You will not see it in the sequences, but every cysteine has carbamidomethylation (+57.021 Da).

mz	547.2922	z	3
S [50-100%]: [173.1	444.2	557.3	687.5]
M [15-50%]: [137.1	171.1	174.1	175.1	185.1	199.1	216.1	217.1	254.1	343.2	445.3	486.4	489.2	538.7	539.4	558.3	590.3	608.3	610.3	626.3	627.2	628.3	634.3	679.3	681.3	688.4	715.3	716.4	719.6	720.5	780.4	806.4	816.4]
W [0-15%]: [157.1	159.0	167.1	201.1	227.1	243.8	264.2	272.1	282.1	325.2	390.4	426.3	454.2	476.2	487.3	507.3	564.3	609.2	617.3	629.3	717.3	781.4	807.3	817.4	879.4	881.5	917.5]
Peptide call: K(+8.01)ADTTTPTTSAITASR(+10.01) [0.99]
Molecular formula: C54[13C]12H116N14[15N]6O27
Mass error: +0.3 ppm
Cleavages seen: 10 of 15
Species: Homo sapiens
Neutral mass: 1638.855 Da
Order not shown by the fragments: K1-T6
Interpreted peaks:
* 167.1 = y(1)-H2O
* 185.1 = y(1)
* 272.1 = y(2)
* 325.2 = y(3)-H2O
* 343.2 = y(3)
* 444.2 = y(4)
* 445.3 = y(4) 13C
* 557.3 = y(5)
* 610.3 = y(6)-H2O
* 626.3 = b(6)
* 627.2 = b(6) 13C
* 628.3 = y(6)
* 629.3 = y(6) 13C
* 715.3 = y(7)
* 716.4 = y(7) 13C
* 806.4 = b(8)-H2O
* 807.3 = b(8)-H2O 13C
* 816.4 = y(8)
* 817.4 = y(8) 13C
* 917.5 = y(9)

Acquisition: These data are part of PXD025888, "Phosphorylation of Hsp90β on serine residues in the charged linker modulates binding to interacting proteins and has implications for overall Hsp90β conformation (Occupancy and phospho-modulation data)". The sample originates from Homo sapiens. For these measurements the instrument was Orbitrap Fusion. Fragment masses are of low resolution, good to about 0.5 m/z.